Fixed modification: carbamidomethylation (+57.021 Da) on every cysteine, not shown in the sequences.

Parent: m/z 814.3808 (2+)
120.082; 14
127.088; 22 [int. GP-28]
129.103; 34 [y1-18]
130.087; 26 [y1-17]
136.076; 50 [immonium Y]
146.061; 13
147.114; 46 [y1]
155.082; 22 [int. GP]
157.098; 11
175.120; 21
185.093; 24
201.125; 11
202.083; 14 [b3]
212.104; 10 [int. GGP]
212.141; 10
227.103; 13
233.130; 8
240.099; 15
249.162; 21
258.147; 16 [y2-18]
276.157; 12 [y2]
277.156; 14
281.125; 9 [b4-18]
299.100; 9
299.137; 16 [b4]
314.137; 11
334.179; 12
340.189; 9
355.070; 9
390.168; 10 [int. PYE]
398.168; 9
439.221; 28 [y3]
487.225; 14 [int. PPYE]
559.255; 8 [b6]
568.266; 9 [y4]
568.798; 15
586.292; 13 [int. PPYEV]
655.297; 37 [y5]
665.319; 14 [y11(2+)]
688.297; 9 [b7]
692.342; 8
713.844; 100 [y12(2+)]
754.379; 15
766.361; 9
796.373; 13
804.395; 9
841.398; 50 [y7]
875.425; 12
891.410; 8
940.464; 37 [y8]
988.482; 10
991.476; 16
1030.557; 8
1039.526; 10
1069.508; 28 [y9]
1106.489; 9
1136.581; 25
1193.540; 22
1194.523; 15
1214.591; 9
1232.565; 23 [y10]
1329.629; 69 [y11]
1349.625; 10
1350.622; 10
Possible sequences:
1. SGGPPYEVSVSEYEK - 99%
Mods: none
Elemental formula: C72H106N16O27
Calculated mass: 1626.7413 Da
Intensity explained: 61%
Backbone bonds with an ion: 11 of 14
Residues whose order the peaks leave open: S1-G3, S9-V10

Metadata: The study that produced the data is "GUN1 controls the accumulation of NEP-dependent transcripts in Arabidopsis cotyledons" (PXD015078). Organism(s): Arabidopsis thaliana. Digest: trypsin. Acquisition instrument: Q Exactive.